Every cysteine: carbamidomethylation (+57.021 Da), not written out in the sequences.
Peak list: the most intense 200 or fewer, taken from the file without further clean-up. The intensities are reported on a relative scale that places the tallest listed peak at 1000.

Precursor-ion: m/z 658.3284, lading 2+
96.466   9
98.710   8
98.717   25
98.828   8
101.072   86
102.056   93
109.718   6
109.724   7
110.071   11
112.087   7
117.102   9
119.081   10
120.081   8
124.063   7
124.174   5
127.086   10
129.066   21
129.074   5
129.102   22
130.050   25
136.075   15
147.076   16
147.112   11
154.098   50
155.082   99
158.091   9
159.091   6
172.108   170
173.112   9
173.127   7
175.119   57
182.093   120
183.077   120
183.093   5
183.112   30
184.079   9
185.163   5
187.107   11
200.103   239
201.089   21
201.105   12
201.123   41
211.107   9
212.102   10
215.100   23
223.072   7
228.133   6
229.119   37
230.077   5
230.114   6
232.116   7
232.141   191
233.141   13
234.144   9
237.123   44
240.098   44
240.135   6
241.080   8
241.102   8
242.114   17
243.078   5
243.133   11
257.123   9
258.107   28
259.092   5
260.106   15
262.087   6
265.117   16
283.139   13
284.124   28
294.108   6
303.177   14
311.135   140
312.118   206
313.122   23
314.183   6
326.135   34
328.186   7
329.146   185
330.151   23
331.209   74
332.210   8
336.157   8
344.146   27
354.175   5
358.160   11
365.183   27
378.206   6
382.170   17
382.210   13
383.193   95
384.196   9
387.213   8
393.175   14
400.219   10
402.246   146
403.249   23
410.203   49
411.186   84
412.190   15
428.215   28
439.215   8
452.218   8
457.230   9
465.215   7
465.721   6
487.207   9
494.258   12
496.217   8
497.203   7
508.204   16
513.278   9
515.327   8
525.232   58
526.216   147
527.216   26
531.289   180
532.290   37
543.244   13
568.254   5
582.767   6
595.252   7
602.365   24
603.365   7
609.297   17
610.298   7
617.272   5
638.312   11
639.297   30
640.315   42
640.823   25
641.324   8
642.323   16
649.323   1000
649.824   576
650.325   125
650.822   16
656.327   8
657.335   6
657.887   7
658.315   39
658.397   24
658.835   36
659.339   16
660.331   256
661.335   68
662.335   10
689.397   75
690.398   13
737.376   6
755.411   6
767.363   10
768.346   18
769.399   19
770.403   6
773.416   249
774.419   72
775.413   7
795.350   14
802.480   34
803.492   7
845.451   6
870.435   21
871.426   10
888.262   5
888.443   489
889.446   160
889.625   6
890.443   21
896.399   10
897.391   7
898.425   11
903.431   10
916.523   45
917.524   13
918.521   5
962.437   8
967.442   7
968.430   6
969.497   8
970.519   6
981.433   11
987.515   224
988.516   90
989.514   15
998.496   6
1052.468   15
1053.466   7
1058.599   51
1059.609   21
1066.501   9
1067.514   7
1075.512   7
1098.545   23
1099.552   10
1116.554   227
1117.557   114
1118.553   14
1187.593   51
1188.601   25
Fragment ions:
175.119 y1+
232.141 y2+
331.209 y3+
402.246 y4+
531.289 y5+
660.331 y6+
773.416 y7+
387.213 y7++
888.443 y8+
987.515 y9+
494.258 y9++
1116.554 y10+
1187.593 y11+
200.103 b2+
329.146 b3+
428.215 b4+
543.244 b5+
656.327 b6+
158.091 y1-NH3+
314.183 y3-NH3+
513.278 y5-H2O+
642.323 y6-H2O+
755.411 y7-H2O+
378.206 y7-H2O++
870.435 y8-H2O+
969.497 y9-H2O+
1098.545 y10-H2O+
182.093 b2-H2O+
183.077 b2-NH3+
311.135 b3-H2O+
312.118 b3-NH3+
410.203 b4-H2O+
411.186 b4-NH3+
525.232 b5-H2O+
526.216 b5-NH3+
638.312 b6-H2O+
639.297 b6-NH3+
767.363 b7-H2O+
768.346 b7-NH3+
896.399 b8-H2O+
897.391 b8-NH3+
967.442 b9-H2O+
968.430 b9-NH3+
1066.501 b10-H2O+
101.072 a1+
172.108 a2+
400.219 a4+
649.323 precursor-H2O++
201.089 internal-AE
201.123 internal-EV-CO
211.107 internal-EV-H2O
228.133 internal-AVG
229.119 internal-EV
241.080 internal-EE-H2O
243.133 internal-LE
259.092 internal-EE
326.135 internal-EVD-H2O
328.186 internal-VDL
344.146 internal-EVD
358.160 internal-DLE
457.230 internal-EVDL
487.207 internal-DLEE
102.056 imm E
112.087 imm R-NH3
173.112 a2+ M+1
184.079 b2-NH3+ M+1
201.105 b2+ M+1
233.141 y2+ M+1
313.122 b3-NH3+ M+1
330.151 b3+ M+1
332.210 y3+ M+1
403.249 y4+ M+1
412.190 b4-NH3+ M+1
527.216 b5-NH3+ M+1
532.290 y5+ M+1
649.824 precursor-H2O++ M+1
650.325 precursor-H2O++ M+2
650.822 precursor-H2O++ M+3
657.335 b6+ M+1
661.335 y6+ M+1
662.335 y6+ M+2
774.419 y7+ M+1
889.446 y8+ M+1
890.443 y8+ M+2
988.516 y9+ M+1
989.514 y9+ M+2
1099.552 y10-H2O+ M+1
1117.557 y10+ M+1
1118.553 y10+ M+2
1188.601 y11+ M+1
Best hit: QAEVDLEEAVGR
Estimated confidence: 0.99
Close rivals: none
Mods: none
Monoisotopic mass: 1314.6416 Da
Backbone bonds with an ion: 11 of 11
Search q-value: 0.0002
Protein match: Paramyosin (WBGene00113196, A0A2A6BN72)
Location: 632-643
Taxon: Pristionchus pacificus
Measured neutral mass: 1314.642 Da
Order taken from the database: none

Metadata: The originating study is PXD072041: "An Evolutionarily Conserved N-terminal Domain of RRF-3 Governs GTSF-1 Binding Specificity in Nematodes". Species in the dataset: Caenorhabditis briggsae and Pristionchus pacificus. The sample: material: whole animals (gravid adults); genotype: wild type; treatment: IgG control (rabbit IgG); time: adult; extract: immunoprecipitation. Proteins were subjected to digestion with trypsin. Fragmentation by HCD; spectra measured on Q Exactive Plus.